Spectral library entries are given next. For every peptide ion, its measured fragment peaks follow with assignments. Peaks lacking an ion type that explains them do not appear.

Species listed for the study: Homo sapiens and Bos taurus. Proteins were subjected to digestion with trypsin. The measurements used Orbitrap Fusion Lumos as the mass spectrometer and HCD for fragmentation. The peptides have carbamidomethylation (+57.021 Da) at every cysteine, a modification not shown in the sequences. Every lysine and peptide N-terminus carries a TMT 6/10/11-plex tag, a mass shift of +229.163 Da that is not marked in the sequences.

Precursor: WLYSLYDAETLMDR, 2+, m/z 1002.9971
136.075 <0.13> Imm-Y
159.091 <0.10> Imm-W
175.119 <0.34> y1
230.170 <1.00> tag ion
346.175 <0.13> int(TLM)
388.254 <0.18> a1
416.249 <0.27> b1
529.333 <0.39> b2
635.316 <0.20> y5
692.395 <0.19> b3
779.428 <0.24> b4
835.397 <0.51> y7
950.416 <0.09> y8
1170.602 <0.17> b7
1476.664 <0.14> y12
1589.751 <0.19> y13
Match probability: 0.99

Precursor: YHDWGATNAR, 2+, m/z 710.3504
110.071 <0.31> Imm-H
158.092 <0.12> y1-NH3
175.119 <0.28> y1
230.170 <0.67> tag ion
365.238 <0.41> a1
393.233 <0.39> b1
530.292 <0.14> b2
645.318 <0.62> b3
775.383 <1.00> y7
888.420 <0.15> b5
890.412 <0.20> y8
1027.464 <0.18> y9
Match probability: 0.99

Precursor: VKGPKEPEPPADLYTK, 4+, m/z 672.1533
136.075 <0.25> Imm-Y
230.170 <0.44> tag ion
284.124 <0.13> int(PAD)
301.243 <0.06> a1
329.238 <0.10> b1
376.275 <0.38> y1
381.176 <0.29> int(PPAD)
442.961 <0.10> b6 3+
477.323 <1.00> y2
494.259 <0.05> int(PPADL)
518.326 <0.19> b8 3+
550.678 <0.19> b9 3+
567.324 <0.15> y8 2+
567.825 <0.16> y8 2+ M+1
640.386 <0.72> y3
645.050 <0.32> b12 3+
663.938 <0.26> b6 2+
686.494 <0.05> b2
712.463 <0.06> b7 2+
735.457 <0.05> y4-H2O
743.519 <0.05> b3
753.469 <0.34> y4
776.986 <0.52> b8 2+
825.512 <0.09> b9 2+
868.496 <0.28> y5
939.535 <0.14> y6
967.071 <0.22> b12 2+
1036.584 <0.09> y7
1133.638 <0.08> y8
1134.641 <0.10> y8 M+1
Match probability: 0.99